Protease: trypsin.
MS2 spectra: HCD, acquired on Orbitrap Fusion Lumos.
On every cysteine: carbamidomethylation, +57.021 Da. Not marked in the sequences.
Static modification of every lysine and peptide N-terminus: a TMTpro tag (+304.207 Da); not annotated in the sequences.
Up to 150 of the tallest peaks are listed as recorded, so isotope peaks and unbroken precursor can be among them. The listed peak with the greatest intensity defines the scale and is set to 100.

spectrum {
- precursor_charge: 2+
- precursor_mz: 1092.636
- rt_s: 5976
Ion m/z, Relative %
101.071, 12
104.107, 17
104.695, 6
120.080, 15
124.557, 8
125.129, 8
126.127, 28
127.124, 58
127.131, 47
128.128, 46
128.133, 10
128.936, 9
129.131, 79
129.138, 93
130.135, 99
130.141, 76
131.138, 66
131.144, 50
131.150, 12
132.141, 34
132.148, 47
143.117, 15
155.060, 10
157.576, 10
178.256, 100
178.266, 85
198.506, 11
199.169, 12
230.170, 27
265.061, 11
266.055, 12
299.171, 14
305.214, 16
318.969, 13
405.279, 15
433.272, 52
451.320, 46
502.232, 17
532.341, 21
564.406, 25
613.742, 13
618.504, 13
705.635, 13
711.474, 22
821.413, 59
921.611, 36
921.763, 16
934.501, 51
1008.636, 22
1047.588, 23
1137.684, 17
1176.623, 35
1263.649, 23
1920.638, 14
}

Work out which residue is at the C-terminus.
It is lysine (K).

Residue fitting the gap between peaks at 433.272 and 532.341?
Gap of 99.069 observed, consistent with residue mass 99.068 for valine (V).

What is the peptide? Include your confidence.
QVCEIIESPLFLK
Reliability: 0.99
Not ruled out: none found

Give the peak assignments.
101.071 [immonium Q] | 120.080 [immonium F] | 126.127 [reporter] | 127.124 [reporter] | 127.131 [reporter] | 128.128 [reporter] | 128.133 [reporter] | 129.131 [reporter] | 129.138 [reporter] | 130.135 [reporter] | 130.141 [reporter] | 131.138 [reporter] | 131.144 [reporter] | 131.150 [reporter] | 132.141 [reporter] | 132.148 [reporter] | 305.214 [intact tag] | 405.279 [a1] | 433.272 [b1] | 451.320 [y1] | 502.232 [int VCEI] | 532.341 [b2] | 564.406 [y2] | 711.474 [y3] | 821.413 [b4] | 921.611 [y5] | 934.501 [b5] | 1008.636 [y6] | 1047.588 [b6] | 1137.684 [y7] | 1176.623 [b7] | 1263.649 [b8]

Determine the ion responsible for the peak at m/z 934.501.
m/z 934.501, ion b5, the first 5 residues (QVCEI), charge 1+.

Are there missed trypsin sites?
Count: 0.